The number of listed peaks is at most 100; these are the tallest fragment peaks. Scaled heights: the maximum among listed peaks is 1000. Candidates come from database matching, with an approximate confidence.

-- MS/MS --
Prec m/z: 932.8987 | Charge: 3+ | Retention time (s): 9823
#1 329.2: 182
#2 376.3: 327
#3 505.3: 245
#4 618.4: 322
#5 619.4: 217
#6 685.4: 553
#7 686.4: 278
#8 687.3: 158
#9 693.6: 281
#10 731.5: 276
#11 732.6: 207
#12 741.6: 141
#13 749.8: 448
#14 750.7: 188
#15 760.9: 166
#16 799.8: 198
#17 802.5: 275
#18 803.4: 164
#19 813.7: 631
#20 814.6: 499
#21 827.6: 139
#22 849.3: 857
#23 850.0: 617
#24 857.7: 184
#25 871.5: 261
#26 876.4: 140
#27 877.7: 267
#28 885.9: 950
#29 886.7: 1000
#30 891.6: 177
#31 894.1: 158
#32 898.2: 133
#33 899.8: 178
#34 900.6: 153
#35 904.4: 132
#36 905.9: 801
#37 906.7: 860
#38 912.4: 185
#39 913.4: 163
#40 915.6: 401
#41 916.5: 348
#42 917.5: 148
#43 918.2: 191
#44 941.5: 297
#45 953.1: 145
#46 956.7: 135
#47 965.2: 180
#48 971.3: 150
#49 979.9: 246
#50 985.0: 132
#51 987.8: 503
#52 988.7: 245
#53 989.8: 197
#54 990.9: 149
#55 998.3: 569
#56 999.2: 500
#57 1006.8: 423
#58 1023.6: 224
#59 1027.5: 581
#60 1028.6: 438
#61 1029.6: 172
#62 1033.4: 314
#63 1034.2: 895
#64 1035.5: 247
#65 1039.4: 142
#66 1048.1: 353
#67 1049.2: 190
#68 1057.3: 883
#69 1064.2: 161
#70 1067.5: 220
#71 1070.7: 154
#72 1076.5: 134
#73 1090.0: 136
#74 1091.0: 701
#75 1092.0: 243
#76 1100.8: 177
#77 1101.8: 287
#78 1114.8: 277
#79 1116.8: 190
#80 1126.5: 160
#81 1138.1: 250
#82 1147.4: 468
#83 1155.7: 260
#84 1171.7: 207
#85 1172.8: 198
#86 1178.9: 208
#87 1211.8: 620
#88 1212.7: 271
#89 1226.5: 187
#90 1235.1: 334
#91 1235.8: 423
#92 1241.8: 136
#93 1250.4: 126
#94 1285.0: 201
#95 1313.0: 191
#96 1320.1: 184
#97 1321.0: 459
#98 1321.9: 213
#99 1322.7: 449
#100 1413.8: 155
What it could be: {"[TMT6plex]-VLQDNLDK[TMT6plex]LQALANALLEK[TMT6plex]": "confident, 99%"}
Mods: a TMT 6/10/11-plex tag on the N-terminus, a TMT 6/10/11-plex tag on K8 and a TMT 6/10/11-plex tag on K19
Calculated mass: 2795.6729 Da
Intensity explained: 31%
Protein match: Mitochondrial inner membrane m-AAA protease component paraplegin (SPG7, Q9UQ90)
Organism: Homo sapiens
Observed mass: 2795.674 Da
Stretches of unproven order: L2-D4, N5-L6, K8-L9, A13-N14
Interpreted peaks:
885.9 → y12 2+
849.3 → b11 2+
905.9 → b12 2+
813.7 → b10 2+
1027.5 → b7
998.3 → b14 2+
685.4 → b4
987.8 → y7
749.8 → b9 2+
1028.6 → b7 isotope
1235.1 → y18 2+
376.3 → y1
618.4 → y3
686.4 → b4 isotope
731.5 → y4
802.5 → y5
505.3 → y2
988.7 → y7 isotope
1171.7 → y9
912.4 → b6
329.2 → b1
1100.8 → y8
803.4 → y5 isotope

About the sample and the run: Sample: Homo sapiens. Conditions of this sample: fraction: 17. Proteolysis: trypsin. Instrument: Orbitrap Fusion Lumos, CID. The fragment scans are low resolution (about ±0.5 m/z).